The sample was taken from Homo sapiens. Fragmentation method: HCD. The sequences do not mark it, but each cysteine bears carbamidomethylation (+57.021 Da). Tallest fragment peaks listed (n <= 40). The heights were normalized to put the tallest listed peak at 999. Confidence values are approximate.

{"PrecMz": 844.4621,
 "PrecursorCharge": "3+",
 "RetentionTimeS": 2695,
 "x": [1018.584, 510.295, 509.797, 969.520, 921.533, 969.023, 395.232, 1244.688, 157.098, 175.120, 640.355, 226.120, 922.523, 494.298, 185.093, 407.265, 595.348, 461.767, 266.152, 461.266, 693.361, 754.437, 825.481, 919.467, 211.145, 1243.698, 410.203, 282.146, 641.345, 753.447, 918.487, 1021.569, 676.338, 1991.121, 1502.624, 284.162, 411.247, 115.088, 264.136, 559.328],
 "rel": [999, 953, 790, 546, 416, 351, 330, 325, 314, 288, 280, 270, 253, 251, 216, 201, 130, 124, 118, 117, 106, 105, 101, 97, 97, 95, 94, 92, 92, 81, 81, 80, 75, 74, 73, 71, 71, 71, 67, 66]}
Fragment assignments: 175.120 y1; 411.247 y3; 640.355 y5; 753.447 y6; 921.533 y8; 461.266 y8++; 1018.584 y9; 509.797 y9++; 1244.688 y11; 969.023 y18++; 185.093 b2; 282.146 b3; 395.232 b4; 494.298 b5; 595.348 b6; 264.136 b3-H2O; 157.098 a2; 211.145 PL internal; 226.120 PQ internal; 266.152 PPA internal; 284.162 SPV internal; 407.265 PPLV internal; 410.203 PPQS internal; 461.767 y8++ isotope; 510.295 y9++ isotope; 969.520 y18++ isotope
Call: SPPLVTPPQSPVSPQ(deam)PPAITQVHR
Posterior probability: 65%
Could also be: SPPLVTPPQ(deam)SPVSPQPPAITQVHR (35%)
The fragments leave the site open.
Organism: Homo sapiens